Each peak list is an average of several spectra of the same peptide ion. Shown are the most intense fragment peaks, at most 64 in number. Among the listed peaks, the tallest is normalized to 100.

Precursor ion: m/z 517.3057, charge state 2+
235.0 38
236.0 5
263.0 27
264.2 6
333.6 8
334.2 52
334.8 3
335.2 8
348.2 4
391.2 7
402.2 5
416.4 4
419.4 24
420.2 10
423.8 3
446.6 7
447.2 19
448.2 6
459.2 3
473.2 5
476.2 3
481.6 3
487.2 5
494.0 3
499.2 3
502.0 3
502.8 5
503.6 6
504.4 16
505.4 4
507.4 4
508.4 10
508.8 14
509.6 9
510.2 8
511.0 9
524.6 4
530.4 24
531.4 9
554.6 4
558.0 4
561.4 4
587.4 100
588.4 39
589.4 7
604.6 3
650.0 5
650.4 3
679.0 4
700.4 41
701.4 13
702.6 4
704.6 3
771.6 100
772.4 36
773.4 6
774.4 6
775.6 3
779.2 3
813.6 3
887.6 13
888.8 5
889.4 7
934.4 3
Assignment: VYAIGGGGVLK
Posterior probability: 99%
Calculated monoisotopic mass: 1032.5968 Da
Cleavages seen: 8 of 10
Fragment matches: 416.4 [y4+]; 530.4 [y6+]; 587.4 [y7+]; 700.4 [y8+]; 771.6 [y9+]; 263.0 [b2+]; 334.2 [b3+]; 447.2 [b4+]; 504.4 [b5+]; 561.4 [b6+]; 774.4 [b9+]; 887.6 [b10+]; 235.0 [a2+]; 419.4 [a4+]; 508.4 [parent-H2O++]; 448.2 [b4+ M+1]; 505.4 [b5+ M+1]; 531.4 [y6+ M+1]; 588.4 [y7+ M+1]; 701.4 [y8+ M+1]; 772.4 [y9+ M+1]; 775.6 [b9+ M+1]

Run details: Species sampled: Danio rerio. Peptide fragmentation: CID. Fragment m/z values are accurate only to about 0.5.